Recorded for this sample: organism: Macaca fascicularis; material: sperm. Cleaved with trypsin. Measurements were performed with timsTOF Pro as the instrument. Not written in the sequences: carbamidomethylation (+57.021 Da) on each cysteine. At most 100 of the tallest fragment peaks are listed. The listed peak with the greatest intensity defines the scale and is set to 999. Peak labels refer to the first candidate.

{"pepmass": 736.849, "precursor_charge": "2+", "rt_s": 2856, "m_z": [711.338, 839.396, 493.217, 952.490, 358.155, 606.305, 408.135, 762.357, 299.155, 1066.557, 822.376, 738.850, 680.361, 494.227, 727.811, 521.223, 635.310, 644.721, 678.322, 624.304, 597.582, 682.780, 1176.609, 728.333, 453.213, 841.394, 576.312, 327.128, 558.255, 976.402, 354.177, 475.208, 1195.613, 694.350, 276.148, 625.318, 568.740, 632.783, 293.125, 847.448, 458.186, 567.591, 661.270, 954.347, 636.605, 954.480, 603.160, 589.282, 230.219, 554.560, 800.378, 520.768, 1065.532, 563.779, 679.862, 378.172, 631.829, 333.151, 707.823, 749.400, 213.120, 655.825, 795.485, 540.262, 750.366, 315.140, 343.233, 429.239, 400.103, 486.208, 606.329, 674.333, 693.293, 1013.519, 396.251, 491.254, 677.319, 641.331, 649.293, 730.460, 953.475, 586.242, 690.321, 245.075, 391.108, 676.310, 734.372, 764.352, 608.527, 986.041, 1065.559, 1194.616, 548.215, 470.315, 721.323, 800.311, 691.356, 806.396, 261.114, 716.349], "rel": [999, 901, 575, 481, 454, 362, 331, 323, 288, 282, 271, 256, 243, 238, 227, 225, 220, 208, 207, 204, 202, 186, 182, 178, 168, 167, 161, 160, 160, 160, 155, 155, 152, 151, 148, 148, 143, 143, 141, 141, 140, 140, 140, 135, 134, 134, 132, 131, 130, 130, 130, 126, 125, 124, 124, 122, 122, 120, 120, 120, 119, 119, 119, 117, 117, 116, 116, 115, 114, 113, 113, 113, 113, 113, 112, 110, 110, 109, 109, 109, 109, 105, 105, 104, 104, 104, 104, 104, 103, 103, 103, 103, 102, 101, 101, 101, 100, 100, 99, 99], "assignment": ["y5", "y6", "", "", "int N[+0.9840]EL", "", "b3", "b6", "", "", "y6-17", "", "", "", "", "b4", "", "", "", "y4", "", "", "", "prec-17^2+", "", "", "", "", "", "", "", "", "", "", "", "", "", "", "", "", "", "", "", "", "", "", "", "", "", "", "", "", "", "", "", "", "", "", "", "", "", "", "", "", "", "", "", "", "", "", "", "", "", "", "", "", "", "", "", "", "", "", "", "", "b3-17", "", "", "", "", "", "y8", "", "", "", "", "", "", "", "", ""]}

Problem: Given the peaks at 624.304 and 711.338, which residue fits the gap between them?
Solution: The peaks are 87.034 apart, matching serine (S) with residue mass 87.032.

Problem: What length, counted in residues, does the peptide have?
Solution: A total of 11 residues.

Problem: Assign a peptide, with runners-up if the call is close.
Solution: YN[+0.9840]ELLQSYQWK - 0.95

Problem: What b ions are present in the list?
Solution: b3, b4 and b6.

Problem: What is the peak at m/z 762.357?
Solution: The identity of the m/z 762.357 peak is b6: the first 6 residues (YNELLQ), charge 1+.